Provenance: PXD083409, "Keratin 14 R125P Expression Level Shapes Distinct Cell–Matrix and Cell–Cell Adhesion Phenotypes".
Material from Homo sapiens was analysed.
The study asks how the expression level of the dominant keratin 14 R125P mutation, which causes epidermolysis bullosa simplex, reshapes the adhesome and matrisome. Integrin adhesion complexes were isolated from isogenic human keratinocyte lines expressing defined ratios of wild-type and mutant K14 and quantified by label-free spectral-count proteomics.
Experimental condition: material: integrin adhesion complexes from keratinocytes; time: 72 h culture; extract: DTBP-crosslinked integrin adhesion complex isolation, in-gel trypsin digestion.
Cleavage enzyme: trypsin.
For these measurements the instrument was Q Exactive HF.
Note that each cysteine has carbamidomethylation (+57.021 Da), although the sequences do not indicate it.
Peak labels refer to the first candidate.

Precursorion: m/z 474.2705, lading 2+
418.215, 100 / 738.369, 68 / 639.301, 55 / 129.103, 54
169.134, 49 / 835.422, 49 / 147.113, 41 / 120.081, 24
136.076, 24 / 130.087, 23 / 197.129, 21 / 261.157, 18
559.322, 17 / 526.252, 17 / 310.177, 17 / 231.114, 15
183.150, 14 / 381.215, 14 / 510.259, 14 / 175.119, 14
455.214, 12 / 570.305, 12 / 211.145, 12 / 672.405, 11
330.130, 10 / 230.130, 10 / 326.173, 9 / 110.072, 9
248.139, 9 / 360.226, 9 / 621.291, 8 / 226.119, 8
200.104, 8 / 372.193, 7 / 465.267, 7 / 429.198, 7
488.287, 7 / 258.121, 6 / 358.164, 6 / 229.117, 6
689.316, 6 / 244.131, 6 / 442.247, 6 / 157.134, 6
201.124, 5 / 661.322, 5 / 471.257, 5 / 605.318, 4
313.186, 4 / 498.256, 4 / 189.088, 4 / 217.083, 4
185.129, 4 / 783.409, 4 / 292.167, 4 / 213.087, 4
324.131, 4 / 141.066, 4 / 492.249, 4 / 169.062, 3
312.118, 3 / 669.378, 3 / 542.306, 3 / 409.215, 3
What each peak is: y1 +K (147.11); y2 +N (261.16); y3 +V (360.23); y4 +Q (488.29); y5 +A (559.32); y6 +L (672.41); y1-H2O (129.10); y1-NH3 (130.09); y2-NH3 (244.13); y4-NH3 (471.26); b2-H2O (258.12); b3-NH3 (372.19); b4-H2O (442.25); b5-H2O (570.31); b6-H2O (669.38); a2 (248.14); prec-H2O++ (465.27); LAQ internal (313.19); F immonium (120.08)
Proposed peptide: QFLAQVNK (firm, 99%)
PTMs: none | Elemental formula: C43H70N12O12 | Calculated mass: 946.5236 Da | Mass error: +3.0 ppm | Backbone bonds with an ion: 6 of 7 | Protein match: 2'-5'-oligoadenylate synthase 3 (OAS3, Q9Y6K5) | Taxon: Homo sapiens | Measured neutral mass: 946.526 Da | Stretches of unproven order: Q1-F2